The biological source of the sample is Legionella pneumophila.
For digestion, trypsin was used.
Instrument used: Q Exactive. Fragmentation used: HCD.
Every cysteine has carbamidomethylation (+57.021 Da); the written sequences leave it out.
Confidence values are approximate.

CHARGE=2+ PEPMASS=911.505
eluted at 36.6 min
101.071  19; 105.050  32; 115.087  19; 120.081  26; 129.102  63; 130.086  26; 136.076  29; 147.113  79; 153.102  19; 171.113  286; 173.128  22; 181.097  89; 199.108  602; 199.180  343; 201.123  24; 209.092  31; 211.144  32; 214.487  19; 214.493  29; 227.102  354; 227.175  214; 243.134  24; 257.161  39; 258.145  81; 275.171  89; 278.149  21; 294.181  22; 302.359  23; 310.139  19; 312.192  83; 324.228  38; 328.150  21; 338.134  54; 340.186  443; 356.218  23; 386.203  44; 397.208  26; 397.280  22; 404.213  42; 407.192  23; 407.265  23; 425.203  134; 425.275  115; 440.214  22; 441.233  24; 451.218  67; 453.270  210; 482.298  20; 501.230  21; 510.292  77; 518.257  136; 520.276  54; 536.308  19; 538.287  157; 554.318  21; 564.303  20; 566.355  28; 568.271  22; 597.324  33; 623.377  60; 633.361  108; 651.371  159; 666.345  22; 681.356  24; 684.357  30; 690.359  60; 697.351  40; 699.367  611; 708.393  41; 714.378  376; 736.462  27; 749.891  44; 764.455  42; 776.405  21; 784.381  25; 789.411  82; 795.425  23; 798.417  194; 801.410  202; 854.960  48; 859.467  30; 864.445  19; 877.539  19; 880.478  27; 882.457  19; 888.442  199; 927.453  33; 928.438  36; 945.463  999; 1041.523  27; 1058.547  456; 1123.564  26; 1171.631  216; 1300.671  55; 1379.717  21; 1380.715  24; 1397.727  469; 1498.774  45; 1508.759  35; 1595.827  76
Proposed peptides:
1. LLPTPELLGSSPVNEQK (0.99)
Modifications: none; Formula: C81H136N20O27; Monoisotopic mass: 1820.9884 Da; Explained intensity: 91%; Bond coverage: 15 of 16; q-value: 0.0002; Specificity: one end was not made by the enzyme
Matched peaks:
y1	147.113
y2	275.171
y3	404.213
y4	518.257
y6	714.378
y7	801.410
y8	888.442
y9	945.463
y10	1058.547
y11	1171.631
y12	1300.671
y13	1397.727
y13^2+	699.367
y14	1498.774
y14^2+	749.891
y15	1595.827
y15^2+	798.417
y16^2+	854.960
b2	227.175
b3	324.228
b4	425.275
b6	651.371
b7	764.455
b8	877.539
y1-H2O	129.102
y1-NH3	130.086
y2-H2O	257.161
y2-NH3	258.145
y3-H2O	386.203
y4-NH3	501.230
y6-NH3	697.351
y7-NH3	784.381
y9-H2O	927.453
y9-NH3	928.438
y10-NH3	1041.523
y13-H2O	1379.717
y13-H2O^2+	690.359
y15-H2O^2+	789.411
b4-H2O	407.265
b6-H2O	633.361
a2	199.180
a4	397.280
a6	623.377
a7	736.462
int. LG	171.113
int. PT-H2O	181.097
int. PT	199.108
int. PE-H2O	209.092
int. LP	211.144
int. PE	227.102
int. EL	243.134
int. LPT-H2O	294.181
int. TPE-H2O	310.139
int. LPT	312.192
int. TPE	328.150
int. PEL	340.186
int. ELL	356.218
int. PTPE	425.203
int. PVNE	440.214
int. TPEL	441.233
int. PELL	453.270
int. PELLG	510.292
int. PTPEL	538.287
int. PVNEQ	568.271
int. PELLGS	597.324
imm. Q	101.071
y13-H2O 13C	1380.715